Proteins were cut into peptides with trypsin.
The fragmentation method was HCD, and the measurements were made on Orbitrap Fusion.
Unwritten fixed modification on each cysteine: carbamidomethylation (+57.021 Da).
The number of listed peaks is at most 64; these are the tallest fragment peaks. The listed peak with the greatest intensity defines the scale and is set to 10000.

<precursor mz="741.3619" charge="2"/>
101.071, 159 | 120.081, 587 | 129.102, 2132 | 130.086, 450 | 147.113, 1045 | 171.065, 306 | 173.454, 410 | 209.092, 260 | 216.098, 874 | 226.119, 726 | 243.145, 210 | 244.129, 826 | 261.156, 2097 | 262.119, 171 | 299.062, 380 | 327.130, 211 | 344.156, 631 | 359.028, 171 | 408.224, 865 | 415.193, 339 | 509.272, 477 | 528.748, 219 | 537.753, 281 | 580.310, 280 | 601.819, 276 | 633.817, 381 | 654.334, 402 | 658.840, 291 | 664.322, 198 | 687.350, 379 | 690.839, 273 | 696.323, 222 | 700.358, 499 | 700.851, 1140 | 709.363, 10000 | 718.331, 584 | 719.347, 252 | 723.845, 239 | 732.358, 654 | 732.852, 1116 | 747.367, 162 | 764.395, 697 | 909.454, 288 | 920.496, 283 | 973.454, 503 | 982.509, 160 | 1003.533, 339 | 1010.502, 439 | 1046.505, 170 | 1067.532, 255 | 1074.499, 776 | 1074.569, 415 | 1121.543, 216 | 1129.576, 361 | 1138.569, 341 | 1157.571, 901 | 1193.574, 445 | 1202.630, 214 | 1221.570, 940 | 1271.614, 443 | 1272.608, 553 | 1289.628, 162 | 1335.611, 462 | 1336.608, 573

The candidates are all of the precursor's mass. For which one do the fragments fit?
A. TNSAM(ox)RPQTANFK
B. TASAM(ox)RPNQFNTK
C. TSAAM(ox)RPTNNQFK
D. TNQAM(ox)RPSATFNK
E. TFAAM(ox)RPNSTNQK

D, namely TNQAM(ox)RPSATFNK. Ion types: b and y; matched: 9 for A, 5 for B, 3 for C, 20 for D and 3 for E.

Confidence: very high
Matched peaks: 147.113: y1 | 261.156: y2 | 408.224: y3 | 509.272: y4 | 580.310: y5 | 764.395: y7 | 920.496: y8 | 1067.532: y9 | 1138.569: y10 | 633.817: y11^2+ | 690.839: y12^2+ | 216.098: b2 | 344.156: b3 | 415.193: b4 | 718.331: b6 | 973.454: b9 | 1074.499: b10 | 537.753: b10^2+ | 1221.570: b11 | 1335.611: b12 | 129.102: y1-H2O | 130.086: y1-NH3 | 243.145: y2-H2O | 244.129: y2-NH3 | 747.367: y7-NH3 | 1003.533: y9-CH4SO | 1074.569: y10-CH4SO | 1121.543: y10-NH3 | 1202.630: y11-CH4SO | 601.819: y11-CH4SO^2+ | 658.840: y12-CH4SO^2+ | 327.130: b3-NH3 | 654.334: b6-CH4SO | 909.454: b9-CH4SO | 1010.502: b10-CH4SO | 528.748: b10-H2O^2+ | 1157.571: b11-CH4SO | 1271.614: b12-CH4SO | 1046.505: a10 | 1193.574: a11 | 709.363: prec-CH4SO^2+ | 732.358: prec-H2O^2+ | 732.852: prec-NH3^2+ | 262.119: int FN | 101.071: Q immonium | 120.081: F immonium | 1272.608: b12-CH4SO isotope | 1336.608: b12 isotope